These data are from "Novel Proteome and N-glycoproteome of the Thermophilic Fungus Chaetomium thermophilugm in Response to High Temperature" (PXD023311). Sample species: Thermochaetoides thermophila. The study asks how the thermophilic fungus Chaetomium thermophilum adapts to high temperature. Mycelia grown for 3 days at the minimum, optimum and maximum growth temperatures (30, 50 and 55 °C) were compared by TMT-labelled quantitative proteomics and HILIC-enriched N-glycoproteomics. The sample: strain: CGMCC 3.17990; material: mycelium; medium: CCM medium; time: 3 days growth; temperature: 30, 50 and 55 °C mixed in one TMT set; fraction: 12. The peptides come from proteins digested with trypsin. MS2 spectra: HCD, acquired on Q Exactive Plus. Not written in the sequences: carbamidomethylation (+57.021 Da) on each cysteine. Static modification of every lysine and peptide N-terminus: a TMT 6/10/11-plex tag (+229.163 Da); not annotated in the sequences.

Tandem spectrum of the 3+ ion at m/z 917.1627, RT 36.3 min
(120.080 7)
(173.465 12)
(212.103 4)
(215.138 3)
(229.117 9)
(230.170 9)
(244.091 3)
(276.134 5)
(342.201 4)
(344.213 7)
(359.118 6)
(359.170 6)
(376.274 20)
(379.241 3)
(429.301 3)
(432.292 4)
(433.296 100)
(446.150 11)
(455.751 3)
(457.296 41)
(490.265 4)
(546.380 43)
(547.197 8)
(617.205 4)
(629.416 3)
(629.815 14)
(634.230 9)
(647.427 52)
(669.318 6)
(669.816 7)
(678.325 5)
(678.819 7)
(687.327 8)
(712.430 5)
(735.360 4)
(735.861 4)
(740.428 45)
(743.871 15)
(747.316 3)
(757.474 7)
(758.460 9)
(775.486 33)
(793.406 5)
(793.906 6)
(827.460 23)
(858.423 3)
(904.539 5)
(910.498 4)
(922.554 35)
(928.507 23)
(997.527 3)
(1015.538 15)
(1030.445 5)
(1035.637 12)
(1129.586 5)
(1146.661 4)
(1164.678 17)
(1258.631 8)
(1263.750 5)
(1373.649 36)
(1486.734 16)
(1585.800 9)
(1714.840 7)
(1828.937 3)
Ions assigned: y1 376.274, y2 433.296, y3 546.380, y4 647.427, y5 775.486, y6 922.554, y7 1035.637, y8 1164.678, y9 1263.750, b1 344.213, b2 457.296, b4 740.428, b5 827.460, b6 928.507, b7 1015.538, b8 1129.586, b9 1258.631, b10 1373.649, b11 1486.734, b12 1585.800, b13 1714.840, y4-H2O 629.416, y5-H2O 757.474, y5-NH3 758.460, y5-H2O^2 379.241, y6-H2O 904.539, y8-H2O 1146.661, b6-H2O 910.498, b7-H2O 997.527, a2 429.301, a4 712.430, TI internal 215.138, DL internal 229.117, NE internal 244.091, FQ internal 276.134, LVE internal 342.201, NED internal 359.118, SNED internal 446.150, LFQT internal 490.265, imm F 120.080, cleaved tag 230.170
First choice: NLPWSTSNEDLVELFQTIGK (high)
PTMs: only the fixed ones
Chemical formula: C119[13C]8H199N27[15N]2O38
Monoisotopic mass: 2748.4740 Da
Explained intensity: 82%
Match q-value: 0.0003
Protein match: RRM domain-containing protein (CTHT_0048550, G0SB16)
Order not shown by the fragments: P3-W4